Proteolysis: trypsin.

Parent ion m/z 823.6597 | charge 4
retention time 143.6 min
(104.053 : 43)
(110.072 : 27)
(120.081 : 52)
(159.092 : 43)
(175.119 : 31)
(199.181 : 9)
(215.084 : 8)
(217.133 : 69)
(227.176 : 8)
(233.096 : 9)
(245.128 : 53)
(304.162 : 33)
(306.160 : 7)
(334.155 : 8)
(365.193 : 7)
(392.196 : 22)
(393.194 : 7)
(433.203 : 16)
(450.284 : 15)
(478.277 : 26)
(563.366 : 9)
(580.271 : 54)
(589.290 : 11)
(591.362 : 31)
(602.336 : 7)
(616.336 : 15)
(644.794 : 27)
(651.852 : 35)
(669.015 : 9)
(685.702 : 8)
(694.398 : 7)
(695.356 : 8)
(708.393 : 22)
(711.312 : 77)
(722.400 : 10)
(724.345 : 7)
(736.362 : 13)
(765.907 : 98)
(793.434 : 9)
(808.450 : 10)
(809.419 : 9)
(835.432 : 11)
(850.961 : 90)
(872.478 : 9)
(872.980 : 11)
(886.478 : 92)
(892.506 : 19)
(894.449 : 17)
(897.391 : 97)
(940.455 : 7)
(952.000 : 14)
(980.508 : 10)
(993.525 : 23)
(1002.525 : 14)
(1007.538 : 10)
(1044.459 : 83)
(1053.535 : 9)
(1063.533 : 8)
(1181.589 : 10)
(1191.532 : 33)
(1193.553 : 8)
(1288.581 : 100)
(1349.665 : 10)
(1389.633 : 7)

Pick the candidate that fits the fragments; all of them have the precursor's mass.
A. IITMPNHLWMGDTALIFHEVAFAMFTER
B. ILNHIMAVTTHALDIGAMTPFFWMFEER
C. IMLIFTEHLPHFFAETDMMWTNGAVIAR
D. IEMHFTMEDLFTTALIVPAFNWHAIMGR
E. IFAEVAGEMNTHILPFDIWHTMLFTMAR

Answer: B

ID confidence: 99%
Assigned peaks: 104.05 imm. M, 110.07 imm. H, 120.08 imm. F, 159.09 imm. W, 175.12 y1, 199.18 a2, 215.08 internal MT-H2O, 217.13 internal PF-CO, 227.18 b2, 233.10 internal MT, 245.13 internal PF, 304.16 y2, 306.16 internal FW-CO, 334.16 internal FW, 365.19 internal LNH, 392.20 internal PFF, 433.20 y3, 450.28 a4, 478.28 b4, 563.37 a5, 580.27 y4, 591.36 b5, 616.34 b11++, 644.79 y9++, 651.85 b12++, 708.39 b13++, 711.31 y5, 722.40 b6, 765.91 b14++, 793.43 b7, 850.96 b16++, 886.48 b17++, 892.51 b8, 897.39 y6, 952.00 b18++, 993.53 b19-H2O++, 1002.53 b19++, 1044.46 y7, 1191.53 y8, 1288.58 y9, 1389.63 y10
Looks chimeric with: GHMLADVVAIIGTQDIVFGEIDR (3+, m/z 823.77): 589.29 y5, 724.35 b7, 736.36 y6, 835.43 y7, 894.45 b9, 1007.54 b10, 1349.67 y12